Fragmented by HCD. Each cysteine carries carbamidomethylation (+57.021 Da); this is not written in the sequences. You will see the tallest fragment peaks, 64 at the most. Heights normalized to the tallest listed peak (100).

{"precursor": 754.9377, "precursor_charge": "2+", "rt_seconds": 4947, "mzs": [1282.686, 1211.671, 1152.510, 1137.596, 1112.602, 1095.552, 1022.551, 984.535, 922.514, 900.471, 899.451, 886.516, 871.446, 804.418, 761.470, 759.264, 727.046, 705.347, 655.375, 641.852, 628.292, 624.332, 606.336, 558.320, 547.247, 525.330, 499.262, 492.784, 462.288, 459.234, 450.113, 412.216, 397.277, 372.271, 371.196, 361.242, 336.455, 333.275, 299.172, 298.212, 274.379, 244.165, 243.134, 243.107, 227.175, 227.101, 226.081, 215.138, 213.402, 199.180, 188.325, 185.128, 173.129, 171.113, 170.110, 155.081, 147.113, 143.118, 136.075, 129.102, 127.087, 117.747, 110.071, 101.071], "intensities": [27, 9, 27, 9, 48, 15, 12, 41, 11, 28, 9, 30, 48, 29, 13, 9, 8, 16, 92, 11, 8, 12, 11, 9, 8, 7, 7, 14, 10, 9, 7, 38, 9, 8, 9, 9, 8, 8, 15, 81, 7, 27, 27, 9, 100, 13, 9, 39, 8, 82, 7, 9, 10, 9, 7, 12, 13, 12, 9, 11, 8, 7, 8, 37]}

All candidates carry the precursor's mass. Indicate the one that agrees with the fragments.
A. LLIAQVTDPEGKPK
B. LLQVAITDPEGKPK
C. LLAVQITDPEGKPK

Which one? C, LLAVQITDPEGKPK. How many b and y ions does each candidate match? 9 for A, 11 for B and 16 for C.

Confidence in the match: almost certain
Interpreted peaks: Imm-Q 101.071; y1-H2O 129.102; AV-CO internal 143.118; y1 147.113; AV internal 171.113; LA internal 185.128; a2 199.180; IT internal 215.138; PE internal 227.101; b2 227.175; y2 244.165; b3 298.212; AVQ internal 299.172; b4 397.277; PEGK internal 412.216; b5 525.330; y5 558.320; y11^2 606.336; y12^2 641.852; y6 655.375; y8 871.446; y9 984.535; y10-NH3 1095.552; y10 1112.602; b11 1137.596; y11 1211.671; y12 1282.686